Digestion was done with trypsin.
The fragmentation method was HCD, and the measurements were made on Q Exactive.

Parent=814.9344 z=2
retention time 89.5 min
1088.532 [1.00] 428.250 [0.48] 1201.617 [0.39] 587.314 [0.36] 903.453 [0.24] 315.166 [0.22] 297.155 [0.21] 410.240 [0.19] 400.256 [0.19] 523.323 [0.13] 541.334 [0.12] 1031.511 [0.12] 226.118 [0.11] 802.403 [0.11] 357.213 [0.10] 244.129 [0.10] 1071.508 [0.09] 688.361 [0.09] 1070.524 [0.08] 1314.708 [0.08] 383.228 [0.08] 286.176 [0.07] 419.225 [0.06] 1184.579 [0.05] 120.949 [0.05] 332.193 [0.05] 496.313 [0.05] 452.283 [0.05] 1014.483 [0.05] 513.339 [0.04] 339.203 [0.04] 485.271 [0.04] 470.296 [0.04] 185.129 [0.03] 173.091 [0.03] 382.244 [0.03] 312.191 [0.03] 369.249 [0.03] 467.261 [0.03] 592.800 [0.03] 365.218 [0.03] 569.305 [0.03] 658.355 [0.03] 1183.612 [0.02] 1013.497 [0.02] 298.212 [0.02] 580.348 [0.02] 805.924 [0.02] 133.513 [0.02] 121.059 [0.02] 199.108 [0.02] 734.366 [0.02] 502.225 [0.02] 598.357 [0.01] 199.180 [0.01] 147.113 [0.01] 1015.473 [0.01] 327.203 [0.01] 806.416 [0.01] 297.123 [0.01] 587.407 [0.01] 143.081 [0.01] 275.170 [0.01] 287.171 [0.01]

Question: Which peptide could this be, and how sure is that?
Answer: AATALIGQTNTPASGGAK (high)

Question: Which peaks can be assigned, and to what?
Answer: b2+ (143.081); y1+ (147.113); AT internal (173.091); AL internal (185.129); TP internal (199.108); b3-H2O+ (226.118); b3+ (244.129); y3+ (275.170); TAL internal (286.176); a4+ (287.171); b4-H2O+ (297.155); ALI internal (298.212); b4+ (315.166); y4+ (332.193); ATAL internal (357.213); a5+ (400.256); b5-H2O+ (410.240); y5+ (419.225); b5+ (428.250); a6+ (513.339); b6-H2O+ (523.323); b6+ (541.334); y7-H2O+ (569.305); b7-H2O+ (580.348); y7+ (587.314); y13-NH3++ (592.800); b7+ (598.357); y8+ (688.361); y9+ (802.403); precursor-H2O++ (805.924); precursor-NH3++ (806.416); y10+ (903.453); y11-H2O+ (1013.497); y11-NH3+ (1014.483); y11+ (1031.511); y12-H2O+ (1070.524); y12-NH3+ (1071.508); y12+ (1088.532); y13-H2O+ (1183.612); y13-NH3+ (1184.579); y13+ (1201.617); y14+ (1314.708)